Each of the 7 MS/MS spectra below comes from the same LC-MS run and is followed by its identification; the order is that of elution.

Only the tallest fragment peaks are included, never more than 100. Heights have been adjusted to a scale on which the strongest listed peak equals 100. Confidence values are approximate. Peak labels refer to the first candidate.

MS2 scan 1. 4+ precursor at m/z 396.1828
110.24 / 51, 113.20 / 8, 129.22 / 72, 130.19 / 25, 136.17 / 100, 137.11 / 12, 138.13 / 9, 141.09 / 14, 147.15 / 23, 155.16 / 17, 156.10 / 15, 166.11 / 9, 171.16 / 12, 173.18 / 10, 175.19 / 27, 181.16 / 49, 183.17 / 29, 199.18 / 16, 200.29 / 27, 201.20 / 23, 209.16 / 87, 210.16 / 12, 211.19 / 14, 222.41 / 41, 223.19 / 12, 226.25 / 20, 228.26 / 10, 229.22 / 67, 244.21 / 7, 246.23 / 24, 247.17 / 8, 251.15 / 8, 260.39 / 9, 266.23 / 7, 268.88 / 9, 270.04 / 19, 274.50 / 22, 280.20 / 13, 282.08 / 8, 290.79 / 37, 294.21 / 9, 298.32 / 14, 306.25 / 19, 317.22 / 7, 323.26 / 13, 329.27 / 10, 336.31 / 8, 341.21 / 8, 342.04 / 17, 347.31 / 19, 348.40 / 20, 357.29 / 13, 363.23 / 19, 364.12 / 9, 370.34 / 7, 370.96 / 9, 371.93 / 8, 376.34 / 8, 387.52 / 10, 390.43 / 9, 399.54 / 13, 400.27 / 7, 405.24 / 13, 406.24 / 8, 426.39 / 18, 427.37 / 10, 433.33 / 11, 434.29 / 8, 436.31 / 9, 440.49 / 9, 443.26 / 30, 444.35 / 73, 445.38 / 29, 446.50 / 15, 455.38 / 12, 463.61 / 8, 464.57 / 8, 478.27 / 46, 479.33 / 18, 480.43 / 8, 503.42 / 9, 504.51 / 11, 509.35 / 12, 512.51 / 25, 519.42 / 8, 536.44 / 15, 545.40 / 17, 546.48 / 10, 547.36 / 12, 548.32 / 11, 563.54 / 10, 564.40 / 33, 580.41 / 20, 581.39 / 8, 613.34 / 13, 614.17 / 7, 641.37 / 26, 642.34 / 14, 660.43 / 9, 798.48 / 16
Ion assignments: 110.24 -> immonium H | 175.19 -> y1 | 222.41 -> y3(2+) | 228.26 -> b2 | 290.79 -> y4(2+) | 306.25 -> y2 | 357.29 -> b3 | 443.26 -> y3 | 444.35 -> b8(2+) | 463.61 -> y7(2+) | 512.51 -> y8(2+) | 580.41 -> y4 | 581.39 -> y4 13C | 613.34 -> y10(2+) | 798.48 -> y6
Proposed sequence: NLEVCPKCDHHMR (fairly high)
Precursor neutral mass: 1580.702 Da

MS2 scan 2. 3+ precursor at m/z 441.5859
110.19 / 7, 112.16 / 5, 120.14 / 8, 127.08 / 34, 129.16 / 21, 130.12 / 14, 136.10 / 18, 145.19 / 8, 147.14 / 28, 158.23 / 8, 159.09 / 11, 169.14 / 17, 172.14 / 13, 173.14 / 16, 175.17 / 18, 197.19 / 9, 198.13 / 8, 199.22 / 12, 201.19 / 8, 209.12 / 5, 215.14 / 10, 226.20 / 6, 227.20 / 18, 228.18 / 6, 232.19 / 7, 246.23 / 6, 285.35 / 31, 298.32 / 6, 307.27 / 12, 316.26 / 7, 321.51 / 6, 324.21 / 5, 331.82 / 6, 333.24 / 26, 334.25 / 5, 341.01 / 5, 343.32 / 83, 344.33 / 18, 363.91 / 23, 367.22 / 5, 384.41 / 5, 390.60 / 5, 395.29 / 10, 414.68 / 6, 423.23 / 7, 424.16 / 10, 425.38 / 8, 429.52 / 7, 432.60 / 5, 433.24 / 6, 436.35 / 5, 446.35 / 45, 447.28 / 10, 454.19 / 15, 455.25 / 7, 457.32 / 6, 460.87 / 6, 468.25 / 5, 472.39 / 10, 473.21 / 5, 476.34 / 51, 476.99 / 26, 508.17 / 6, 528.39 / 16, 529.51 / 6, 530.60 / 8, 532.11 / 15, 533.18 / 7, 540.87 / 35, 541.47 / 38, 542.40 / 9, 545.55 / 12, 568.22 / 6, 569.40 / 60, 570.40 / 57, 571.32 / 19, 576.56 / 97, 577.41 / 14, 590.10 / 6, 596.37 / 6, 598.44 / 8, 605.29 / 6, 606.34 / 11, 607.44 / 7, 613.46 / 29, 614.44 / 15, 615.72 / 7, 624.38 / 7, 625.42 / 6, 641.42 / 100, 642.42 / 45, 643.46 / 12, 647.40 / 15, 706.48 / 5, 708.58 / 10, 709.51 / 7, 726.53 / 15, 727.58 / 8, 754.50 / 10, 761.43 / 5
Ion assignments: 129.16 -> y1-H2O | 147.14 -> y1 | 172.14 -> y3(2+) | 246.23 -> y2 | 285.35 -> y5(2+) | 343.32 -> y3 | 472.39 -> y4 | 569.40 -> y5 | 641.42 -> b6 | 642.42 -> b6 13C | 754.50 -> b7
Proposed sequence: INRGEAIPEPVK (high)
Formula: C58H99N17O18
Bond coverage: 6 of 11
Precursor neutral mass: 1321.736 Da

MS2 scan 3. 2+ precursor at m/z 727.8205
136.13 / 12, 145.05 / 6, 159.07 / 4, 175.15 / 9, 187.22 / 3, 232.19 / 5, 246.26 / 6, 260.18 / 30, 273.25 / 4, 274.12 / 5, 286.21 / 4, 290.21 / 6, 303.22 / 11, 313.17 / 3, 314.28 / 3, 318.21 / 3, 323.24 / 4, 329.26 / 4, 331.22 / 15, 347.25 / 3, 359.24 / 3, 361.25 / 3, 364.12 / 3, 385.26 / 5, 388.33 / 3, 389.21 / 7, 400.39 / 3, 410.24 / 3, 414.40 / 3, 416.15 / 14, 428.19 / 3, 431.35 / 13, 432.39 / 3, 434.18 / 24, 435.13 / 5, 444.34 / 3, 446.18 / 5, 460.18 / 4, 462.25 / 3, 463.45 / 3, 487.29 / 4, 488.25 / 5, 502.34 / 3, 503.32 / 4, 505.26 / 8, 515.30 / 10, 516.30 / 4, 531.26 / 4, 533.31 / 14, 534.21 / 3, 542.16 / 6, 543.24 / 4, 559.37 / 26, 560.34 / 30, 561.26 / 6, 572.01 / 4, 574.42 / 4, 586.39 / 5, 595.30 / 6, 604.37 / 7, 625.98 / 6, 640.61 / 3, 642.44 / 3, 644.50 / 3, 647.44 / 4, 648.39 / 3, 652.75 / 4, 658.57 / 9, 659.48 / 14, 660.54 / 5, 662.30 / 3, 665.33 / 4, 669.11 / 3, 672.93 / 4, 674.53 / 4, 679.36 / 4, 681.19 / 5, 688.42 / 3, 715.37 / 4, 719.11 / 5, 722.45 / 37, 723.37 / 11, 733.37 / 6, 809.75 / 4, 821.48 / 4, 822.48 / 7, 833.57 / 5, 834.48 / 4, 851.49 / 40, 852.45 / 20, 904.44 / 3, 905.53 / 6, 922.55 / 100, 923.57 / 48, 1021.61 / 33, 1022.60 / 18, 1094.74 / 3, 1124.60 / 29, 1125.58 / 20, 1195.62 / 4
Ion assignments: 136.13 -> immonium Y | 145.05 -> b2 | 175.15 -> y1 | 260.18 -> b3 | 286.21 -> y3-NH3 | 303.22 -> y3 | 313.17 -> b4-H2O | 331.22 -> b4 | 416.15 -> b5-H2O | 431.35 -> y4 | 432.39 -> y4 13C | 434.18 -> b5 | 435.13 -> b5 13C | 505.26 -> a6 | 515.30 -> b6-H2O | 533.31 -> b6 | 534.21 -> b6 13C | 559.37 -> y5 | 586.39 -> b7-H2O | 604.37 -> b7 | 715.37 -> b8-H2O | 722.45 -> y6 | 723.37 -> y6 13C | 733.37 -> b8 | 833.57 -> y7-H2O | 851.49 -> y7 | 852.45 -> y7 13C | 905.53 -> y8-NH3 | 922.55 -> y8 | 923.57 -> y8 13C | 1021.61 -> y9 | 1022.60 -> y9 13C | 1124.60 -> y10 | 1125.58 -> y10 13C
Proposed sequence: SGDACVAEYQQAGR (fairly high)
Precursor neutral mass: 1453.626 Da

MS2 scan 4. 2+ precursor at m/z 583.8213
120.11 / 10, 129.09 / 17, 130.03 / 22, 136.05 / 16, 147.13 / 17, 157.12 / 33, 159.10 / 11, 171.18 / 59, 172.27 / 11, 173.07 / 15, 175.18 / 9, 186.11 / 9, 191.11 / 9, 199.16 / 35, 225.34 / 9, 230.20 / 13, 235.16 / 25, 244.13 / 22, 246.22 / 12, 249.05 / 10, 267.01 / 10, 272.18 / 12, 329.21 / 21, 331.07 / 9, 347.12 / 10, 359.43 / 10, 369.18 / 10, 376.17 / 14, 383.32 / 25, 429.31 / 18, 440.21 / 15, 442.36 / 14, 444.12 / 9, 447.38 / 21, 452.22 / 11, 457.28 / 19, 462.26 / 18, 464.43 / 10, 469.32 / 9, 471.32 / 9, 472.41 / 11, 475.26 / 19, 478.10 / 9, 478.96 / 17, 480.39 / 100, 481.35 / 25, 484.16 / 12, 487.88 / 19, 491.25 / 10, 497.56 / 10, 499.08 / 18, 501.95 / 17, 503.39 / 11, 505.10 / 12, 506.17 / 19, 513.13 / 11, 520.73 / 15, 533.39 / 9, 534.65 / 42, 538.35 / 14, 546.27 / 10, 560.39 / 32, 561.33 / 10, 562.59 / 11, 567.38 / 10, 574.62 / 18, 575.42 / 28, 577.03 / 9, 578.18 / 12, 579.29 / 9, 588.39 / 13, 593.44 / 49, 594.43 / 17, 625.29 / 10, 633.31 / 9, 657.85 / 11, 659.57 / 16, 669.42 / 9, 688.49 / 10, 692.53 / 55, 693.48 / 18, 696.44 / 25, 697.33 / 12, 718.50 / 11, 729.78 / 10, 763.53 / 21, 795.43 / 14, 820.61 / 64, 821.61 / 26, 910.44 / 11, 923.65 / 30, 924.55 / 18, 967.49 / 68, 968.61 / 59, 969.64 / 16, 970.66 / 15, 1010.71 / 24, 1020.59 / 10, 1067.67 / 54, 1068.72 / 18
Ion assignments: 129.09 -> a2 or y1-H2O | 147.13 -> y1 | 157.12 -> b2 | 244.13 -> b3 | 246.22 -> y2 | 329.21 -> b4-H2O | 347.12 -> b4 | 383.32 -> y3 | 457.28 -> b6-H2O | 475.26 -> b6 | 480.39 -> y4 | 481.35 -> y4 13C | 534.65 -> y11(2+) | 593.44 -> y5 | 594.43 -> y5 13C | 669.42 -> b8-H2O | 692.53 -> y6 | 693.48 -> y6 13C | 763.53 -> y7 | 820.61 -> y8 | 821.61 -> y8 13C | 923.65 -> y9 | 924.55 -> y9 13C | 1010.71 -> y10 | 1020.59 -> b11 | 1067.67 -> y11 | 1068.72 -> y11 13C
Proposed sequence: VGSCGAVLPHVK (fairly high)
Precursor neutral mass: 1165.628 Da

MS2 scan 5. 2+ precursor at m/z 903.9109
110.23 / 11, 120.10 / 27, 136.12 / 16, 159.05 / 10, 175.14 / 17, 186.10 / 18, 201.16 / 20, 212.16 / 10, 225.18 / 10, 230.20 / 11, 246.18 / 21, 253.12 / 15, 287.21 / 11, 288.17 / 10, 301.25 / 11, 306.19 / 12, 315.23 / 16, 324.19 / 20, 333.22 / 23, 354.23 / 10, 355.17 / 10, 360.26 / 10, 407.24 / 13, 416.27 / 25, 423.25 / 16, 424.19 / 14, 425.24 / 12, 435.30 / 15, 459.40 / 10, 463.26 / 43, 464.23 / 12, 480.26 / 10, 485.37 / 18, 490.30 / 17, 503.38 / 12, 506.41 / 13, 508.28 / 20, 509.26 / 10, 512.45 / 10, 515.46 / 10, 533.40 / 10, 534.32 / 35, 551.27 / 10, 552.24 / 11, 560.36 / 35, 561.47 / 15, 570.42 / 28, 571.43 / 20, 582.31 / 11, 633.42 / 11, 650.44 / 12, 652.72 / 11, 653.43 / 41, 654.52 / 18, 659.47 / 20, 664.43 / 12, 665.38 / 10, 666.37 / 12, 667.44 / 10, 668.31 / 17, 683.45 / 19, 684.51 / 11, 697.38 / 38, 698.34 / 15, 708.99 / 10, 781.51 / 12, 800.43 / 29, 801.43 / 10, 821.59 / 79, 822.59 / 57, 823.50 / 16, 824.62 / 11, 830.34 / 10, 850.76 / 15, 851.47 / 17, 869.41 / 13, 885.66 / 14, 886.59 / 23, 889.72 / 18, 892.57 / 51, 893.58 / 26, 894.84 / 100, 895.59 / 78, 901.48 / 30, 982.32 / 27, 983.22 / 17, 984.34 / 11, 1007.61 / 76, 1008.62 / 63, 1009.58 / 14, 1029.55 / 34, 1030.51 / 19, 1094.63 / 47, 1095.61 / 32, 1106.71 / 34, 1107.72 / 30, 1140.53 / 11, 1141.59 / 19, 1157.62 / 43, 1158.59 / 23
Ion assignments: 110.23 -> immonium H | 120.10 -> immonium F | 175.14 -> y1 | 186.10 -> b2 | 315.23 -> b3-H2O | 333.22 -> b3 | 360.26 -> y3 | 463.26 -> y4 | 464.23 -> y4 13C | 480.26 -> b4 | 515.46 -> y9(2+) | 533.40 -> b5-H2O | 534.32 -> b5-NH3 | 551.27 -> b5 | 582.31 -> y5-H2O | 633.42 -> b6-NH3 | 650.44 -> b6 | 697.38 -> y6 | 698.34 -> y6 13C | 800.43 -> y7 | 801.43 -> y7 13C | 894.84 -> precursor-H2O(2+) | 901.48 -> y8 | 1007.61 -> b9 | 1029.55 -> y9 | 1030.51 -> y9 13C | 1140.53 -> y10-NH3 | 1157.62 -> y10 | 1158.59 -> y10 13C
Proposed sequence: QGFFAVQQTCPHCQGR (fairly high)
Precursor neutral mass: 1805.807 Da

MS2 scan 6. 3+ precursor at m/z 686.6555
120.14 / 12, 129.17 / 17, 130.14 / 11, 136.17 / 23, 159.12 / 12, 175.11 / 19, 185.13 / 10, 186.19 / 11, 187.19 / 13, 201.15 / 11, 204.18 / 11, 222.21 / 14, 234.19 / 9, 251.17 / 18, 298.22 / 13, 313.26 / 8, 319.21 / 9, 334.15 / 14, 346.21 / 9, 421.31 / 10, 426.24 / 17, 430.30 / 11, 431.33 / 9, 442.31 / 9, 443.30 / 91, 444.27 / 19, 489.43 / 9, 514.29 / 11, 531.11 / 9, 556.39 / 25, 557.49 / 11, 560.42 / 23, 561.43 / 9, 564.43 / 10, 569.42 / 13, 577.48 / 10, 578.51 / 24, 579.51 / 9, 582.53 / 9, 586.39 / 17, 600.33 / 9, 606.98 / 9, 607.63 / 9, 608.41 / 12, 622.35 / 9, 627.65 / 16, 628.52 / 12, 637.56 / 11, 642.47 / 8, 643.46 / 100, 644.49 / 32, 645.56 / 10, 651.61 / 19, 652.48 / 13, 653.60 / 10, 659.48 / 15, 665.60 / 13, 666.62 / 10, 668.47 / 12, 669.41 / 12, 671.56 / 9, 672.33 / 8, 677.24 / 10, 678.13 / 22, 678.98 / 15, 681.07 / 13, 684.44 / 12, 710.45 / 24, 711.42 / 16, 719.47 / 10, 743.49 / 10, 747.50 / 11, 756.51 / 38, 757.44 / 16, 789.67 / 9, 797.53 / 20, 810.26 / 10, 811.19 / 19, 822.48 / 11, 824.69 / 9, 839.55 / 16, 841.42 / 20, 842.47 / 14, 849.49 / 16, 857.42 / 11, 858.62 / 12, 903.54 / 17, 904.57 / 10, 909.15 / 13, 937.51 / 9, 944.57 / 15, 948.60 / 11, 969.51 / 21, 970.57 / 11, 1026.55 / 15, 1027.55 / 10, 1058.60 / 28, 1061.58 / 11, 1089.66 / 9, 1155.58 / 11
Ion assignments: 175.11 -> y1 | 251.17 -> b2 | 346.21 -> y3 | 421.31 -> b4 | 426.24 -> y4-NH3 | 443.30 -> y4 | 444.27 -> y4 13C | 556.39 -> y5 | 557.49 -> y5 13C | 578.51 -> b11(2+) | 643.46 -> y6 | 644.49 -> y6 13C | 710.45 -> b7 | 756.51 -> y7 | 757.44 -> y7 13C | 841.42 -> b8 | 903.54 -> y8 | 969.51 -> b9 | 970.57 -> b9 13C | 1026.55 -> b10 | 1027.55 -> b10 13C | 1089.66 -> y10 | 1155.58 -> b11
Proposed sequence: IHGLADCMQGEM[+15.9949]ISLPGNR (fairly high)
Precursor neutral mass: 2056.945 Da

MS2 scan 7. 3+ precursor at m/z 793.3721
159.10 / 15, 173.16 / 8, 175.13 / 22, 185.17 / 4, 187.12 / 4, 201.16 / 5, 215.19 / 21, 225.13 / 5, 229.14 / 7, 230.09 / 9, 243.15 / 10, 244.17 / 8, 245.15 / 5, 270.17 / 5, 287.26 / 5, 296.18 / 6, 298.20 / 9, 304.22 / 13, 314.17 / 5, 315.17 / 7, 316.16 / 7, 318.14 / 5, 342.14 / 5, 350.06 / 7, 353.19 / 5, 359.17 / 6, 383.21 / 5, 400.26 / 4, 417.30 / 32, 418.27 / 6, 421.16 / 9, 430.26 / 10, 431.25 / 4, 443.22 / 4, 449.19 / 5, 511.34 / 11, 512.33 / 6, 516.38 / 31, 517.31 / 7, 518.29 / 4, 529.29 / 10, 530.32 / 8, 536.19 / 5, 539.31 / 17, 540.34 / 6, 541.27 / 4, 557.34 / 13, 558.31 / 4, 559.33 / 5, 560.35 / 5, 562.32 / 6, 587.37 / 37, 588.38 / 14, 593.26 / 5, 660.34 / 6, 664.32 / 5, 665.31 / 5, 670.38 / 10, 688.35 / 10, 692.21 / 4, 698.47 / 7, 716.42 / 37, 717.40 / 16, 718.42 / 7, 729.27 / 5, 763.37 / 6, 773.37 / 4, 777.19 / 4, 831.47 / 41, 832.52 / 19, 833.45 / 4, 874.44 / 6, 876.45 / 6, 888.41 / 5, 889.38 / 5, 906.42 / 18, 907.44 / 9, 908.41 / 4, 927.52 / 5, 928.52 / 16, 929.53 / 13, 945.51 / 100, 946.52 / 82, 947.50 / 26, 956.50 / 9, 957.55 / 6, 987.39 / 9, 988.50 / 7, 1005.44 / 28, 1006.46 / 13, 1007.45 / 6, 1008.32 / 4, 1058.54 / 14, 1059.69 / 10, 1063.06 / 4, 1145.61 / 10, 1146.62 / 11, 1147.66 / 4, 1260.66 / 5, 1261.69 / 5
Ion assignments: 159.10 -> immonium W | 175.13 -> y1 | 215.19 -> a2 | 225.13 -> b2-H2O | 243.15 -> b2 | 296.18 -> b3-H2O | 304.22 -> y2 | 314.17 -> b3 | 353.19 -> b4-H2O | 400.26 -> y3-NH3 | 417.30 -> y3 | 418.27 -> y3 13C | 516.38 -> y4 | 517.31 -> y4 13C | 529.29 -> a5 | 539.31 -> b5-H2O | 540.34 -> b5-H2O 13C | 557.34 -> b5 | 558.31 -> b5 13C | 587.37 -> y5 | 588.38 -> y5 13C | 670.38 -> b6-H2O | 688.35 -> b6 | 698.47 -> y6-H2O | 716.42 -> y6 | 773.37 -> b7-H2O | 831.47 -> y7 | 832.52 -> y7 13C | 888.41 -> b8-H2O | 906.42 -> b8 | 907.44 -> b8 13C | 927.52 -> y8-H2O | 928.52 -> y8-NH3 | 945.51 -> y8 | 987.39 -> b9-H2O | 988.50 -> b9-H2O 13C | 1005.44 -> b9 | 1006.46 -> b9 13C | 1058.54 -> y9 | 1059.69 -> y9 13C | 1145.61 -> y10 | 1260.66 -> y11 | 1261.69 -> y11 13C
Proposed sequence: ELAGWMCDVLDSINDEAVIER (fairly high)
Precursor neutral mass: 2377.094 Da

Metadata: Digestion protease: trypsin. Acquired on Orbitrap Fusion with HCD. The fragment scans are low resolution (about ±0.5 m/z).